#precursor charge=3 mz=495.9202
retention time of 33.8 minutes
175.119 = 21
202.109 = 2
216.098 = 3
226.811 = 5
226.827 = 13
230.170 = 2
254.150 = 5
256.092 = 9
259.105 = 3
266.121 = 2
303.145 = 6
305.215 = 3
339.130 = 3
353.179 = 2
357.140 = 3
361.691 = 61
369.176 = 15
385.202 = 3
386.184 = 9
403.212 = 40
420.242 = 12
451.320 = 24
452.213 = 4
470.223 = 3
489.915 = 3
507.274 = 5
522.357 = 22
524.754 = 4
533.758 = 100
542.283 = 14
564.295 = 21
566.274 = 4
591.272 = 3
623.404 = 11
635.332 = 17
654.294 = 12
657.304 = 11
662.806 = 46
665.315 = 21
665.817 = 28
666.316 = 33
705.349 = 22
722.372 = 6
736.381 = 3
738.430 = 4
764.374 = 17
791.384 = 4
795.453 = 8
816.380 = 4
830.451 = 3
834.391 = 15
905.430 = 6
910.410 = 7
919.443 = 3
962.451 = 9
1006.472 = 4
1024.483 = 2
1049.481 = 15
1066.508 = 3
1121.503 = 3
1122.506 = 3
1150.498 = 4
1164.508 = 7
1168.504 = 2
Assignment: [+304.2071]-DSGAEYRPMR
Match confidence: 0.99
Mods: a TMTpro tag on the N-terminus
Chemical formula: C56[13C]7H101N17[15N]2O20S
Theoretical neutral mass: 1484.7367 Da
Mass error: +1.4 ppm
Bonds covered: 7 of 9
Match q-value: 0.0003
Protein's organism: Bdellovibrio bacteriovorus
Neutral mass: 1484.739 Da
Marked peaks:
y1 175.119
y3^2+ 202.109
int. SGA 216.098
tag ion 305.215
y5-NH3^2+ 353.179
y5^2+ 361.691
y3-H2O 385.202
y3-NH3 386.184
y3 403.212
b1 420.242
p-H2O^3+ 489.915
b2 507.274
y9-H2O^2+ 524.754
y9^2+ 533.758
b3 564.295
b4 635.332
y5-NH3 705.349
y5 722.372
a5 736.381
b5 764.374
y6-NH3 834.391
y7-NH3 905.430
y8-NH3 962.451
y9-NH3 1049.481
y9 1066.508

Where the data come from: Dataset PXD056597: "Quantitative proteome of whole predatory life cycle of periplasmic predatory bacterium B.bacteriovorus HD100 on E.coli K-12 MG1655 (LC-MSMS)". Origin (species): Bdellovibrio bacteriovorus HD100. Conditions of this sample: strain: HD100 and K-12 MG1655; material: cell pellet; genotype: wild type; medium: Ca/HEPES buffer. Cleaved with trypsin. MS/MS acquired on Orbitrap Fusion Lumos.